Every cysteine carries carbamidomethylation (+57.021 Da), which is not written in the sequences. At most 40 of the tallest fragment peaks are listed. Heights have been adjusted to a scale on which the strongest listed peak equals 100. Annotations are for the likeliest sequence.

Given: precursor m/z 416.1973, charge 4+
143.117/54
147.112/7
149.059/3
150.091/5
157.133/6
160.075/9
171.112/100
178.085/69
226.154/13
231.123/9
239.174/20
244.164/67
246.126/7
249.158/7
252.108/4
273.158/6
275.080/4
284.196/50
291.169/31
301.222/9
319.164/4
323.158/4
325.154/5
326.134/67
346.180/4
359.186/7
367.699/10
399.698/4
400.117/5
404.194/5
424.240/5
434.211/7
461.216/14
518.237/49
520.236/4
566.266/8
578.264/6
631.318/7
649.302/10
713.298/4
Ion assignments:
147.112  y1 +K
244.164  y2 +P
404.194  y3 +C
461.216  y4 +G
518.237  y5 +G
631.318  y6 +L
319.164  b2 +[+42.0106]-YI
226.154  y2-H2O
178.085  a1
291.169  a2
275.080  int. GGC
Plausible peptides:
  [+42.0106]-YIADKHNM[+15.9949]LGGCPK: 85%
  none of these: 15%
Modified residues: acetylation on the N-terminus and oxidation on M8
Molecular formula: C71H112N20O22S2
Calculated mass: 1660.7701 Da
Precursor mass error: -6.0 ppm
Bond coverage: 7 of 13
Measured neutral mass: 1660.760 Da
Residues the ladder does not order: Y1-I2, A3-M8

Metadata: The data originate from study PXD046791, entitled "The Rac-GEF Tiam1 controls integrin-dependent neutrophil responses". Species: Mus musculus. The sample: material: neutrophils; treatment: fMLP; bait GST-Rac1-G15A; extract: GST-Rac1-G15A pull-down, high-pH reversed-phase fractions. Digest: trypsin. These are HCD spectra acquired on Orbitrap Fusion Lumos.